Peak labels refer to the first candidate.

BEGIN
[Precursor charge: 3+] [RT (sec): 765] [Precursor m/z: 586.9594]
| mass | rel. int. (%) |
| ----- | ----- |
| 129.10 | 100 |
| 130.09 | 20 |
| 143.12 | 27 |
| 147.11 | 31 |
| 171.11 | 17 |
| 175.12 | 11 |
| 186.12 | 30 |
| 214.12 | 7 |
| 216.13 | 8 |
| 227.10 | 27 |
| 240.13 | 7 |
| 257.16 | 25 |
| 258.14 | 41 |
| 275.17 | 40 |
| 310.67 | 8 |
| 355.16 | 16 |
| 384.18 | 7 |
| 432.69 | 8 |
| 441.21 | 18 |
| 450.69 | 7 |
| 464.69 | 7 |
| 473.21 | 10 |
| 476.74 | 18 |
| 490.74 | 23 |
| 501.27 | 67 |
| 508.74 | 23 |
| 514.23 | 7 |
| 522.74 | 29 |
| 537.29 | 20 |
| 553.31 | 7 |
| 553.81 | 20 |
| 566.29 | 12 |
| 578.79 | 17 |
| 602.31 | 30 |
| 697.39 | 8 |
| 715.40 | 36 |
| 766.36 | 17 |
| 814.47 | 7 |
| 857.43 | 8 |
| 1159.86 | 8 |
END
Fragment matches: y1 +K (147.11); y2 +Q (275.17); y4 +PE (501.27); y5 +T (602.31); y6 +L (715.40); y7 +V (814.47); b4 (537.29); b7²⁺ +M[Oxidation]M[Oxidation]N (473.21); b8²⁺ +V (522.74); y1-H2O (129.10); y1-NH3 (130.09); y2-H2O (257.16); y2-NH3 (258.14); y6-H2O (697.39); b7-NH3²⁺ (464.69); b8-NH3²⁺ (514.23); int(NV-CO) (186.12); int(NV) (214.12); int(PE) (227.10); int(PEQ) (355.16)
Candidate sequences:
1. KRHDM[Oxidation]M[Oxidation]NVLTPEQK (99%)
Modifications: oxidation on M5 and oxidation on M6 | Calculated mass: 1757.8553 Da | Error: +0.6 ppm | Explained intensity: 67% | Bonds covered: 7 of 13 | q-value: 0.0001 | Protein: Periplasmic protein CpxP (VSAL_I2796, B6EN62) | Observed mass: 1757.856 Da | Residues the ladder does not order: K1-D4, M5-N7, P11-E12

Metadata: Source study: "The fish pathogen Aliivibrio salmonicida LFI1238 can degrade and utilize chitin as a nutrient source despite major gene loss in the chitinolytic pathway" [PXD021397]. The biological source of the sample is Aliivibrio salmonicida LFI1238. Proteins were subjected to digestion with trypsin. The instrument was Q Exactive, and the fragmentation method was HCD.